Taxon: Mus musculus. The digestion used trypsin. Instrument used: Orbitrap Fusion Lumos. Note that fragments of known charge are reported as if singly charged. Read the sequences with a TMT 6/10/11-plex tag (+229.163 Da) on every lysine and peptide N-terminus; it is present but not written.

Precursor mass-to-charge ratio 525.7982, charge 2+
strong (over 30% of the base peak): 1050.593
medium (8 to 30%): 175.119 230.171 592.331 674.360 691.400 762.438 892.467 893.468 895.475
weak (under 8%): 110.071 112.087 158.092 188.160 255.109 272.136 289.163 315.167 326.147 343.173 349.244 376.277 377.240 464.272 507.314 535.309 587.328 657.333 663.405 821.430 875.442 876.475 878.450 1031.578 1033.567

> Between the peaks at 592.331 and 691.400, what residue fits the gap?
The gap is 99.069, which matches valine (V), residue mass 99.068.

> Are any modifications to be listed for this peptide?
Nope.

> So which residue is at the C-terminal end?
The residue is arginine (R).

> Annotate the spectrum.
y1 +R 175.12, y2 +N 289.16, y6 587.33, y7 +S 674.36, b1 +F 377.24, b2 +S 464.27, b3 +A 535.31, b4 +G 592.33, b5 +V 691.40, b6 +A 762.44, b7 +N 876.48, y1-NH3 158.09, y2-NH3 272.14, y3-NH3 343.17, y7-NH3 657.33, a1 349.24, a3 507.31, a5 663.41, prec 1050.59, internal-SAGV 315.17, Imm-R-NH3 112.09, whole tag 230.17

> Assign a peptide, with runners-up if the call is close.
FSAGVANR
Confidence: confident, 99%
Lower-ranked matches: none found

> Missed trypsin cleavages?
Count: 0.

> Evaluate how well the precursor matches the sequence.
The mass error is -0.2 ppm, as the calculated m/z is 525.7983.